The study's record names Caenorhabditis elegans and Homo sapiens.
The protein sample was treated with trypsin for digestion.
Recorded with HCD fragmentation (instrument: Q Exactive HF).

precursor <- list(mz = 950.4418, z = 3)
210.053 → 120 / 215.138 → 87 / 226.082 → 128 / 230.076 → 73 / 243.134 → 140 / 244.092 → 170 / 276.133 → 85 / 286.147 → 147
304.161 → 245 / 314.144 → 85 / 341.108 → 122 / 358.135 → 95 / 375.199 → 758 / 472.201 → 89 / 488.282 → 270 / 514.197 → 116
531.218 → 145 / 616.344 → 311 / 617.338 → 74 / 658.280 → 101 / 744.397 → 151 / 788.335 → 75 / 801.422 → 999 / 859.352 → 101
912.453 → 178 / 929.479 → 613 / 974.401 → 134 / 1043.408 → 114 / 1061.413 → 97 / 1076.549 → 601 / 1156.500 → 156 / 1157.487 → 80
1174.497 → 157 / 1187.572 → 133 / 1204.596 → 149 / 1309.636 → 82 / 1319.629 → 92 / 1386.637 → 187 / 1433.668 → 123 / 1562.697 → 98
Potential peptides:
1. VGEMNEQADSLLENDQFQGQQIAER: 99%
Elemental formula: C117H185N35O46S | Calculated mass: 2848.2934 Da | Precursor error: +3.6 ppm | Bond coverage: 18 of 24 | Protein match: Spectrin alpha chain (spc-1, Q21408) | Residues: 1676-1700 | Measured neutral mass: 2848.304 Da | Order taken from the database: V1-N5, E6-Q7, E24-R25
Identified fragments: internal-LE-CO 215.138; internal-NE-H2O 226.082; internal-ND 230.076; internal-LE 243.134; internal-NE 244.092; internal-QF 276.133; y2-H2O 286.147; y2 304.161; internal-QGQ 314.144; internal-NDQ 358.135; y3 375.199; internal-LEND 472.201; y4 488.282; b5-NH3 514.197; b5 531.218; y5 616.344; y6 744.397; b7 788.335; y7 801.422; b8 859.352; y8-NH3 912.453; y8 929.479; b9 974.401; b10-H2O 1043.408; b10 1061.413; y9 1076.549; b11-H2O 1156.500; b11-NH3 1157.487; b11 1174.497; y10-NH3 1187.572; y10 1204.596; y11 1319.629; y12 1433.668; y13 1562.697